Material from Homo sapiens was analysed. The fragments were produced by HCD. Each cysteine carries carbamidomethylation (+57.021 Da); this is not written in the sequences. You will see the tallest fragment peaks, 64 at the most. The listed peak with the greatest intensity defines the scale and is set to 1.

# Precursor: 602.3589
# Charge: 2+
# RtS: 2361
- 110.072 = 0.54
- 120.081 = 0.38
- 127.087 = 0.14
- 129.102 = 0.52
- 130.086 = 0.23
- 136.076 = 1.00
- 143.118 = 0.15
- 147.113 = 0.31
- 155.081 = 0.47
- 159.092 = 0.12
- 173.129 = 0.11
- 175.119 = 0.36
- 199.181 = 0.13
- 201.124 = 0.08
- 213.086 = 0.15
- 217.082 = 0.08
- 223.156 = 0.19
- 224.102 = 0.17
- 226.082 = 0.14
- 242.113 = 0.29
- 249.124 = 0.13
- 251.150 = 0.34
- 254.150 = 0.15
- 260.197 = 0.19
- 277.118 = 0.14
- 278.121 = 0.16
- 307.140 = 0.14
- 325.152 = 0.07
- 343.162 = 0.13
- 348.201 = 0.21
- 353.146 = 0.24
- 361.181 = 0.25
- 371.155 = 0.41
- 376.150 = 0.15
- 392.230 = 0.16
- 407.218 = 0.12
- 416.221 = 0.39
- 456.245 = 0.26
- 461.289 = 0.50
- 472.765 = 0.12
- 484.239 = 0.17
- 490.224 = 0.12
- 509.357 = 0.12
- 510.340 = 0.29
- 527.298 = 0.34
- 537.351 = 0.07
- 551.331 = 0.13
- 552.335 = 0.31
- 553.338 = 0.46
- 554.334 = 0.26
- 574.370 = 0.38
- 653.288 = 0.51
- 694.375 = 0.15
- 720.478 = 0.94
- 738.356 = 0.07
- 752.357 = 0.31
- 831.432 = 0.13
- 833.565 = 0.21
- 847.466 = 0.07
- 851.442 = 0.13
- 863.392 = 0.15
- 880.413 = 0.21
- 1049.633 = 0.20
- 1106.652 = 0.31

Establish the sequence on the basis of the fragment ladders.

Precursor m/z = 602.3589, charge = 2+, neutral mass = 1202.703 Da.

Stepping through the y ions from the C-terminus, beginning from water plus a proton (19.018):
y1 147.113: +128.095 = K
y2 260.197: +113.084 = L/I
y4 510.340: +250.143 = a gap that fits H + L/I (order open)
y6 720.478: +210.138 = a gap that fits L/I + P (order open)
y7 833.565: +113.087 = L/I
y9 1049.633: +216.068 = a gap that fits D + T, or E + S (order open)
y10 1106.652: +57.019 = G
From the last y ion to the whole peptide (MH+): 97.06 = P

b ladder as read from the N-terminus, with a proton (1.007) as the base:
b2 155.081: +154.074 = a gap that fits G + P (order open)
b3 242.113: +87.032 = S
b4 371.155: +129.042 = E
b5 484.239: +113.084 = L/I
b7 694.375: +210.136 = a gap that fits L/I + P (order open)
b8 831.432: +137.057 = H
Whole peptide (MH+, less water) minus the last b ion: 354.27 = a gap, left open

b 831.432 plus y 260.197 differs from the neutral mass plus two protons by 113.09 = L/I

Combined: PGSEL(210.136 Da)HLLK. These steps give only the mass of each gap. L stands for leucine or isoleucine, which have the same mass.

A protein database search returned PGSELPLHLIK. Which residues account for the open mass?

210.136 = PL (calculated 210.137)
Peptide mass: 1202.702 Da (calculated).

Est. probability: 99%
What each peak is:
ion	m/z
imm(H)	110.072
a2	127.087
y1-18	129.102
y1-17	130.086
y1	147.113
b2	155.081
b3-18	224.102
b3	242.113
y2	260.197
a4	343.162
int. PLH	348.201
b4-18	353.146
b4	371.155
b8-18^2	407.218
b8^2	416.221
a5	456.245
int. LPLH	461.289
b9^2	472.765
b5	484.239
y4	510.340
int. PLHLI	574.370
b7	694.375
y6	720.478
b8	831.432
y7	833.565
y9	1049.633
y10	1106.652